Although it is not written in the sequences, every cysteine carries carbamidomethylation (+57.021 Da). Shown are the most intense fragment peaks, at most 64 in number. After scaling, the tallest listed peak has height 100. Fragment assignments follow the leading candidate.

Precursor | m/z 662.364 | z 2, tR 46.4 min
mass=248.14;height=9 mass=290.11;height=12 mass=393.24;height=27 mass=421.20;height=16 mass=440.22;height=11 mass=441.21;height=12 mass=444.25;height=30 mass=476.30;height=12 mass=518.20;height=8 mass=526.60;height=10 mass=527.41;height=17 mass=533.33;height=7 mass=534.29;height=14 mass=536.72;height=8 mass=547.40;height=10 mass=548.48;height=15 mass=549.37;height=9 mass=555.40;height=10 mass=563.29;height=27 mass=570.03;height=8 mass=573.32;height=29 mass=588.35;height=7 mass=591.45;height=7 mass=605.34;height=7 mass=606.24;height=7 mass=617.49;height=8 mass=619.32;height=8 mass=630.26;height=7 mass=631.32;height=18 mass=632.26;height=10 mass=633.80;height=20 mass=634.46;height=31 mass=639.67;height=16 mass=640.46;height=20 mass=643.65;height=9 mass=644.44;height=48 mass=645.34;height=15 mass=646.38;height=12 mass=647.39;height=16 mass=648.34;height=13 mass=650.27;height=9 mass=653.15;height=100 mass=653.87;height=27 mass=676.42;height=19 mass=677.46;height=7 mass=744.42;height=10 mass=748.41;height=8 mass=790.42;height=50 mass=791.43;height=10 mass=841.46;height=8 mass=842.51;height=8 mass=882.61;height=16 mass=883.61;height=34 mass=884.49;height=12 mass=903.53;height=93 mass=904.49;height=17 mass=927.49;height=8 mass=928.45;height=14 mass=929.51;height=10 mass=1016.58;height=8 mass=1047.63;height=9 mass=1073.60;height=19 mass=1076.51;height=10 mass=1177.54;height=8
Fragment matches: 248.14 [y2 +TK]; 476.30 [y4 +DI]; 563.29 [y5 +S]; 676.42 [y6 +L]; 790.42 [y7 +N]; 903.53 [y8 +L]; 1016.58 [y9 +I]; 1073.60 [y10 +G]; 421.20 [b4]; 534.29 [b5 +L]; 1076.51 [b10]; 1177.54 [b11 +T]; 290.11 [b3-H2O]; 630.26 [b6-H2O]; 631.32 [b6-NH3]; 744.42 [b7-NH3]; 393.24 [a4]; 653.15 [prec-H2O(2+)]; 677.46 [y6 13C]; 791.43 [y7 13C]; 904.49 [y8 13C]
Leading candidate: YSGILNLSDITK
P(correct): 0.99
PTMs: none
Chemical formula: C59H98N14O20
Theoretical neutral mass: 1322.7082 Da
Matched intensity: 45%
Backbone bonds with an ion: 9 of 11
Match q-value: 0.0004
Residues the ladder does not order: Y1-S2, D9-I10

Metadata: Experimental condition: run type: standard; material: synthetic tryptic peptide pool. Recorded with CID fragmentation (instrument: Orbitrap Fusion ETD). Fragment tolerance: 0.5 m/z. Material: synthetic peptides.